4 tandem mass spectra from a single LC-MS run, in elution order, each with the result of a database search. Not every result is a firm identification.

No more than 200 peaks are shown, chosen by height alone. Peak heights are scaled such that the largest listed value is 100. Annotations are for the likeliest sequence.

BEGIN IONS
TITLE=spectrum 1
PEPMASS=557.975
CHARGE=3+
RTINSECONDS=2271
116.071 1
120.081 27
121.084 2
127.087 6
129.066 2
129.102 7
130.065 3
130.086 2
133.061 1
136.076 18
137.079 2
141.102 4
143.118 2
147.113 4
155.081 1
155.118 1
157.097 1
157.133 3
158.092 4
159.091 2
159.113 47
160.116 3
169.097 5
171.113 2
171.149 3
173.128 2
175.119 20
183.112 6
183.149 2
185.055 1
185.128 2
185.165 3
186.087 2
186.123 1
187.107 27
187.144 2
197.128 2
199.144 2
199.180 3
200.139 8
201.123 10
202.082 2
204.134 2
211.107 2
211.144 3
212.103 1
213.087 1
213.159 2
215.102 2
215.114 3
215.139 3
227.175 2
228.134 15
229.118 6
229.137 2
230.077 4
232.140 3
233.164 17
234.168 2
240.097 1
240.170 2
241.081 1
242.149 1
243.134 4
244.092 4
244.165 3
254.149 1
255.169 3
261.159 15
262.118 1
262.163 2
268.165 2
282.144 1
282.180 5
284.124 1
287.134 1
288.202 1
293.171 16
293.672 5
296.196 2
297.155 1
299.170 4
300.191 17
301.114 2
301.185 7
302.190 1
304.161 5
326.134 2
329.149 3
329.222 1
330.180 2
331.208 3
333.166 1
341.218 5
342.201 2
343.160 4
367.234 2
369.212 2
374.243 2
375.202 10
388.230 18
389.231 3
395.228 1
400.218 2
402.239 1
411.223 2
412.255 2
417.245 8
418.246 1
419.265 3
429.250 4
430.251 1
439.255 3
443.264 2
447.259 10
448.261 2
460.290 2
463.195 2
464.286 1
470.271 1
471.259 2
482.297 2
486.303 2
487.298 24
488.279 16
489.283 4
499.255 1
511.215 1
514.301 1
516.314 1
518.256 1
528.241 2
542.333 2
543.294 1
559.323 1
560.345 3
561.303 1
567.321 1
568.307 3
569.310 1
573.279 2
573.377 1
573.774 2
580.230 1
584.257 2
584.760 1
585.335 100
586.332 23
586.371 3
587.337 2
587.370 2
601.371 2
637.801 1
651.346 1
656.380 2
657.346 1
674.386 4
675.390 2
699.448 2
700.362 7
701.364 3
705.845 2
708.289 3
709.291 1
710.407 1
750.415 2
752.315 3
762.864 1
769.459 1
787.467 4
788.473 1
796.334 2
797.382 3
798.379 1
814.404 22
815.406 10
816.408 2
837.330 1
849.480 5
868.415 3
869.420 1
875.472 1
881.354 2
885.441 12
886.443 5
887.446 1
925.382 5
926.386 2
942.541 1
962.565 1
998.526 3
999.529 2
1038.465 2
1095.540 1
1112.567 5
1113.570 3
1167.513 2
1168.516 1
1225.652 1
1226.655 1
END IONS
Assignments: 175.12 y1, 304.16 y2, 417.25 y3, 488.28 y4, 585.34 y5, 293.17 y5^2+, 700.36 y6, 814.40 y7, 885.44 y8, 998.53 y9, 1112.57 y10, 1225.65 y11, 201.12 b2, 300.19 b3, 447.26 b4, 560.35 b5, 674.39 b6, 787.47 b7, 158.09 y1-NH3, 287.13 y2-NH3, 400.22 y3-NH3, 470.27 y4-H2O, 471.26 y4-NH3, 567.32 y5-H2O, 568.31 y5-NH3, 797.38 y7-NH3, 868.42 y8-NH3, 1095.54 y10-NH3, 183.11 b2-H2O, 282.18 b3-H2O, 429.25 b4-H2O, 542.33 b5-H2O, 656.38 b6-H2O, 769.46 b7-H2O, 173.13 a2, 419.27 a4, 141.10 int(PA-CO), 157.13 int(LA-CO), 169.10 int(PA), 171.15 int(VV-CO), 185.13 int(LA), 186.09 int(AN), 199.14 int(VV), 200.14 int(IN-CO), 202.08 int(ND-CO), 213.09 int(DP), 215.14 int(IE-CO), 228.13 int(IN), 230.08 int(ND), 233.16 int(FI-CO), 243.13 int(IE), 261.16 int(FI), 284.12 int(DPA), 299.17 int(NLA), 301.11 int(AND), 341.22 int(INL), 375.20 int(FIN), 411.22 int(PAIE), 412.26 int(INLA), 120.08 F immonium, 121.08 F immonium iso1, 229.14 int(IN) iso1, 234.17 int(FI-CO) iso1, 262.16 int(FI) iso1, 293.67 y5^2+ iso1, 418.25 y3 iso1, 430.25 b4-H2O iso1, 448.26 b4 iso1, 489.28 y4 iso1, 569.31 y5-NH3 iso1, 675.39 b6 iso1, 701.36 y6 iso1, 788.47 b7 iso1, 798.38 y7-NH3 iso1, 815.41 y7 iso1, 816.41 y7 iso2, 869.42 y8-NH3 iso1, 886.44 y8 iso1, 887.45 y8 iso2, 999.53 y9 iso1, 1113.57 y10 iso1, 1226.66 y11 iso1
Match: TVVFINLANDPAIER (75%) or something unlisted (25%)

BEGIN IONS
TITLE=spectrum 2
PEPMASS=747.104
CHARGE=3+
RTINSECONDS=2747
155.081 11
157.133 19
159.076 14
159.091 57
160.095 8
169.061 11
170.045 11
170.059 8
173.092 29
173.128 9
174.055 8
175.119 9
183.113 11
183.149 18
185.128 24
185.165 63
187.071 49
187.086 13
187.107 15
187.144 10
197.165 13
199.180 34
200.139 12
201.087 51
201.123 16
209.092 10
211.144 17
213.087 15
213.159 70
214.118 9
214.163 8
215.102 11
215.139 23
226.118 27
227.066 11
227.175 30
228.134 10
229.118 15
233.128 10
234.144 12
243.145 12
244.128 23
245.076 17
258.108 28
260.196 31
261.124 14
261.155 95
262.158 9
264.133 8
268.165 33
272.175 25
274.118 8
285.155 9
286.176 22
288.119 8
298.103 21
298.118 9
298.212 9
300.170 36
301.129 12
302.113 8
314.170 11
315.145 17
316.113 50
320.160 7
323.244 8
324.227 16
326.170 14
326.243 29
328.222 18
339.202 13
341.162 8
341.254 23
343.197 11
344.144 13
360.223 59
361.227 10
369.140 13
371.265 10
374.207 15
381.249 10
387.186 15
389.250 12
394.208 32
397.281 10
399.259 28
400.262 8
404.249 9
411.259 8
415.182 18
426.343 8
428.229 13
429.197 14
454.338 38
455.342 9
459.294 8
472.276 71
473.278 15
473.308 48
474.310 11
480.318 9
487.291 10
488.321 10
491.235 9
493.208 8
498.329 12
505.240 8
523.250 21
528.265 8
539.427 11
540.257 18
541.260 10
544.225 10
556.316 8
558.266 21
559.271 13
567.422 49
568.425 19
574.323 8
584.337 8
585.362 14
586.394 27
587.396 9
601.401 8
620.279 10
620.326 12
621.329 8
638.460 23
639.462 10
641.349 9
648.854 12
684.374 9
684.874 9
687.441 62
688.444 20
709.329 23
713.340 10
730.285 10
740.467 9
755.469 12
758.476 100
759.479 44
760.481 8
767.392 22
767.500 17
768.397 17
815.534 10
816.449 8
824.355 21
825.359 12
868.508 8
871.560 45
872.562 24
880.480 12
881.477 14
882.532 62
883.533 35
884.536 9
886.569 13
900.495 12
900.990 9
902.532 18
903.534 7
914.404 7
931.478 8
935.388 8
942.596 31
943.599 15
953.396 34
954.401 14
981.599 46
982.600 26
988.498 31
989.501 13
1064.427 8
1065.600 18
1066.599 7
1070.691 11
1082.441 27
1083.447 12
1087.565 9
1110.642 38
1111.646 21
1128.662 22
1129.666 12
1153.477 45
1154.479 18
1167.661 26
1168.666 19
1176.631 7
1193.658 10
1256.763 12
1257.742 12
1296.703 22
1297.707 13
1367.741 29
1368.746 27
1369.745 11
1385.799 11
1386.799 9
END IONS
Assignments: 261.16 y2, 360.22 y3, 473.31 y4, 586.39 y5, 687.44 y6, 758.48 y7, 871.56 y8, 942.60 y9, 1128.66 y11, 341.25 b3, 454.34 b4, 567.42 b5, 638.46 b6, 767.50 b7, 882.53 b8, 981.60 b9, 1110.64 b10, 1167.66 b11, 584.34 b11^2+, 1296.70 b12, 648.85 b12^2+, 1367.74 b13, 684.37 b13^2+, 243.15 y2-H2O, 244.13 y2-NH3, 343.20 y3-NH3, 740.47 y7-H2O, 556.32 y11-NH3^2+, 323.24 b3-H2O, 324.23 b3-NH3, 426.34 a4, 539.43 a5, 258.11 int(GEA), 268.17 int(LAT-H2O), 286.18 int(LAT), 298.10 int(AED-H2O), 298.21 int(IIA), 314.17 int(IAE), 316.11 int(AED), 326.24 int(LVI), 328.22 int(TLL), 344.14 int(EDV), 397.28 int(VIIA), 399.26 int(LATL), 415.18 int(AEDV), 429.20 int(IAED), 262.16 y2 iso1, 361.23 y3 iso1, 400.26 int(LATL) iso1, 455.34 b4 iso1, 474.31 y4 iso1, 568.43 b5 iso1, 587.40 y5 iso1, 639.46 b6 iso1, 684.87 b13^2+ iso1, 688.44 y6 iso1, 759.48 y7 iso1, 760.48 y7 iso2, 872.56 y8 iso1, 883.53 b8 iso1, 884.54 b8 iso2, 943.60 y9 iso1, 982.60 b9 iso1, 1111.65 b10 iso1, 1129.67 y11 iso1, 1168.67 b11 iso1, 1297.71 b12 iso1, 1368.75 b13 iso1, 1369.75 b13 iso2
Match: KLVIIAEDVEGEALATLLVNK as its M+1 isotope (99%)

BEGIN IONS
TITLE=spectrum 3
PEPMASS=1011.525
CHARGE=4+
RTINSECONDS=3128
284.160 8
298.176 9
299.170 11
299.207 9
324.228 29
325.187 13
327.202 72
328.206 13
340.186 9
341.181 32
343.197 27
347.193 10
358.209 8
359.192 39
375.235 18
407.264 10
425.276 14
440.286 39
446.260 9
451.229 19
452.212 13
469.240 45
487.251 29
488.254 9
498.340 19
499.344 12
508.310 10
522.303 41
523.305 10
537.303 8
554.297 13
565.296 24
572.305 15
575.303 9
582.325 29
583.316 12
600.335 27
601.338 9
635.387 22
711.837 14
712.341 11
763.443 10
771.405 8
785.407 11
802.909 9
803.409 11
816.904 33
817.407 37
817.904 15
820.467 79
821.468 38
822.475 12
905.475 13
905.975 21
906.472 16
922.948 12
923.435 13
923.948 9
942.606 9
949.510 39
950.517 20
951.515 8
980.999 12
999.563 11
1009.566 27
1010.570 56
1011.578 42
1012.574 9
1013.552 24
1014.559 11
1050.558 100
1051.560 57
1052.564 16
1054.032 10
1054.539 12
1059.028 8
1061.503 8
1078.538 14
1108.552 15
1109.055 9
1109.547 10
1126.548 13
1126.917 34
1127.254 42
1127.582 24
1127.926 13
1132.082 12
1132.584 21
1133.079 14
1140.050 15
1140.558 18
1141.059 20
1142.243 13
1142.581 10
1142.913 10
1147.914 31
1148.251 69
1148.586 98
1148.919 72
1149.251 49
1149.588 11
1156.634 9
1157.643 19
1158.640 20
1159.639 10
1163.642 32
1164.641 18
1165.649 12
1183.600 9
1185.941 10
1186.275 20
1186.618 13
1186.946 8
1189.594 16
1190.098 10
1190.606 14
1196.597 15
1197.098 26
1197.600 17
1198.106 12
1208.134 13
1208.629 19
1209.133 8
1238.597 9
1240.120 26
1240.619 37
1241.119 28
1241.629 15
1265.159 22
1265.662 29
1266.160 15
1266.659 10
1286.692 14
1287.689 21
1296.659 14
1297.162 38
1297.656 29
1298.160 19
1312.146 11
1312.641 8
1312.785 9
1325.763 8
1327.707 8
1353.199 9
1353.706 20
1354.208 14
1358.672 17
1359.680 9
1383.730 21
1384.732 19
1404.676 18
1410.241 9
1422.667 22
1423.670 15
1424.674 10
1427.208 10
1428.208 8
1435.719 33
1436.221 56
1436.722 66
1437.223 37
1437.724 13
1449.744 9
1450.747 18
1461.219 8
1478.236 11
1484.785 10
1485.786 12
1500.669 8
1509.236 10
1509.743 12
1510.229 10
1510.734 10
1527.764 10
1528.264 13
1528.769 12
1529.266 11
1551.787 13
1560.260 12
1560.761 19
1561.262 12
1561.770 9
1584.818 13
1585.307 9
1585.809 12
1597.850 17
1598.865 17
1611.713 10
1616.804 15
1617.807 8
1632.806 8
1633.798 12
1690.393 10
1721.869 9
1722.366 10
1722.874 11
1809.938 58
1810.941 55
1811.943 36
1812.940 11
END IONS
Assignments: 375.24 y3, 522.30 y4, 635.39 y5, 763.44 y6, 820.47 y7, 949.51 y8, 1050.56 y9, 1163.64 y10, 582.33 y10^2+, 1383.73 y12, 1484.79 y13, 1597.85 y14, 1809.94 y16, 905.48 y16^2+, 1265.16 y22^2+, 1435.72 y25^2+, 1509.24 y26^2+, 1147.91 y30^3+, 359.19 b4, 487.25 b5, 600.34 b6, 358.21 y3-NH3, 1427.21 y25-NH3^2+, 341.18 b4-H2O, 469.24 b5-H2O, 299.17 int(GQI), 324.23 int(IPI), 325.19 int(ITQ-H2O), 343.20 int(ITQ), 425.28 int(PILT), 488.25 b5 iso1, 523.31 y4 iso1, 601.34 b6 iso1, 821.47 y7 iso1, 822.48 y7 iso2, 905.98 y16^2+ iso1, 906.47 y16^2+ iso2, 950.52 y8 iso1, 951.52 y8 iso2, 1051.56 y9 iso1, 1052.56 y9 iso2, 1148.25 y30^3+ iso1, 1148.59 y30^3+ iso2, 1148.92 y30^3+ iso3, 1164.64 y10 iso1, 1165.65 y10 iso2, 1265.66 y22^2+ iso1, 1266.16 y22^2+ iso2, 1266.66 y22^2+ iso3, 1384.73 y12 iso1, 1436.22 y25^2+ iso1, 1436.72 y25^2+ iso2, 1437.22 y25^2+ iso3, 1485.79 y13 iso1, 1509.74 y26^2+ iso1, 1598.87 y14 iso1, 1810.94 y16 iso1, 1811.94 y16 iso2, 1812.94 y16 iso3
Match: GSITQIPILTM(+15.99)PEDDRTHPIPDLTGYITEGQIFLSR as its M+2 isotope (98%)

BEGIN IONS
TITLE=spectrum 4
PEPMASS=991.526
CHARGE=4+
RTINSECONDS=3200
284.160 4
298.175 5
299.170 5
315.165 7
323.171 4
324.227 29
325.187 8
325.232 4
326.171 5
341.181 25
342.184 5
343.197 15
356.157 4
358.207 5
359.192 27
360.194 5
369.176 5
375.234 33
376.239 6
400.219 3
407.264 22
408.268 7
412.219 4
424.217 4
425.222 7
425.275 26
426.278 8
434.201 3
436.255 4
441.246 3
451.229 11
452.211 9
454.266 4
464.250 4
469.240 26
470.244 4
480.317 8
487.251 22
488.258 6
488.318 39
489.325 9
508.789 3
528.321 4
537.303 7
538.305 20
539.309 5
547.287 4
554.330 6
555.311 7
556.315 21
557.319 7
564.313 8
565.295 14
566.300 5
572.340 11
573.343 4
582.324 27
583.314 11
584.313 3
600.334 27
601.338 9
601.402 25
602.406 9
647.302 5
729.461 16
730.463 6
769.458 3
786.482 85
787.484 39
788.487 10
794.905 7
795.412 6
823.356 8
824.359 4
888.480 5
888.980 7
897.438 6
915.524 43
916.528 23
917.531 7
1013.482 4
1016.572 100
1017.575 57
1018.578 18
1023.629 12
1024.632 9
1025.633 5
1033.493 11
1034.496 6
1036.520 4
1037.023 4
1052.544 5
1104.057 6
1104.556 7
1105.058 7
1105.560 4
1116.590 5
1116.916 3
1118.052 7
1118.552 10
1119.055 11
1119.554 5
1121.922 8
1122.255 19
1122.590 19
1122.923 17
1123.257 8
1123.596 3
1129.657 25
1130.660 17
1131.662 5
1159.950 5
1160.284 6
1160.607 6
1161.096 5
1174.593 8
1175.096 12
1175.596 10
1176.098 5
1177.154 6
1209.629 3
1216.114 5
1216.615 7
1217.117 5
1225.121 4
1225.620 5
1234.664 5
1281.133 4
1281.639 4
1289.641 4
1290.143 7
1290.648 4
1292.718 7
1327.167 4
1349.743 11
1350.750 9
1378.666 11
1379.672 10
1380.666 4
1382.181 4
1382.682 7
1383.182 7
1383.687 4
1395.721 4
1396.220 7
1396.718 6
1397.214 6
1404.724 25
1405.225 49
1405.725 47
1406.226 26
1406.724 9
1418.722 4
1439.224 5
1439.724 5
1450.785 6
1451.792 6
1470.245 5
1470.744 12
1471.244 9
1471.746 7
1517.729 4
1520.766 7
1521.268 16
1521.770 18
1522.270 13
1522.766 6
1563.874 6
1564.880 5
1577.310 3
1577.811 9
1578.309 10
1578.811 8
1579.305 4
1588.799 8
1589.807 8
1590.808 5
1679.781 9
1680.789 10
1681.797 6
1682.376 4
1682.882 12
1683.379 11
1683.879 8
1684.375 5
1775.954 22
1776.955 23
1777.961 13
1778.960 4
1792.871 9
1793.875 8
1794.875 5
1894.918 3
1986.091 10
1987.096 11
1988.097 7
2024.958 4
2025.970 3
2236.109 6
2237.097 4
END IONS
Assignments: no assignments
Match: none found

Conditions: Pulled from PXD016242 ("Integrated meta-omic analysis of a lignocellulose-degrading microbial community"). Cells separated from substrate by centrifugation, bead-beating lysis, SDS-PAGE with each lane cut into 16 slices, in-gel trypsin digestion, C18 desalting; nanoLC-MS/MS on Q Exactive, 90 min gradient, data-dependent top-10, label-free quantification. Cleaved with trypsin. Note that the data were acquired on Q Exactive with HCD fragmentation.